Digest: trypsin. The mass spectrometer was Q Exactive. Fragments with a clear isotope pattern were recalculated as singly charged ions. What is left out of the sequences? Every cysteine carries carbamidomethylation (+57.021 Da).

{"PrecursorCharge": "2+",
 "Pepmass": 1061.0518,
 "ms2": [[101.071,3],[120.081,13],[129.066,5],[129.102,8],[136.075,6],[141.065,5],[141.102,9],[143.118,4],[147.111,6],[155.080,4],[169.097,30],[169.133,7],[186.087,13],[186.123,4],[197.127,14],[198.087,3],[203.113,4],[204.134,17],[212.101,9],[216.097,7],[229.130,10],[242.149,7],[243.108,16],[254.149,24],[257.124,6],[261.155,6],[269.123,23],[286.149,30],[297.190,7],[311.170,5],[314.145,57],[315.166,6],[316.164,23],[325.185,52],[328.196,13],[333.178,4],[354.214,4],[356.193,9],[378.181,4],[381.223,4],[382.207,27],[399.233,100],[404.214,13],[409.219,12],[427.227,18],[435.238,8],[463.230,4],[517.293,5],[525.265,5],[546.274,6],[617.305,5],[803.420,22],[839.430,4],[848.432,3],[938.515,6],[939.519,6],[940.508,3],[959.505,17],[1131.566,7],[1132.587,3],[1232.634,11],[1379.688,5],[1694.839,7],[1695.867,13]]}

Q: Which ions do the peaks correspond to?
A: a2 101.071, imm(F) 120.081, b2 129.066, y1-H2O 129.102, y1 147.111, b3 186.087, y2-H2O 186.123, y2 204.134, a4 229.130, internal AGI 242.149, internal GGAG 243.108, b4 257.124, a5 286.149, b5 314.145, y3-H2O 315.166, internal PAF 316.164, y3 333.178, a6 399.233, y4 404.214, b6-H2O 409.219, b6 427.227, internal PAFF 463.230, y5 517.293, y8 803.420, y17-NH3²⁺ 839.430, y10 959.505, y13 1232.634

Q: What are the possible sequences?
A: AGGAGIPAFFTATGVGTQIAEGK
Confidence: 0.99
Lower-ranked matches: n/a

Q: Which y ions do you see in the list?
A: y1, y2, y3, y4, y5, y8, y10 and y13.

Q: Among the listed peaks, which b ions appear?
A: b2, b3, b4, b5 and b6.

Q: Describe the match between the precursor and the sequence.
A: Since the calculated m/z is 1061.0524, the error works out to -0.6 ppm.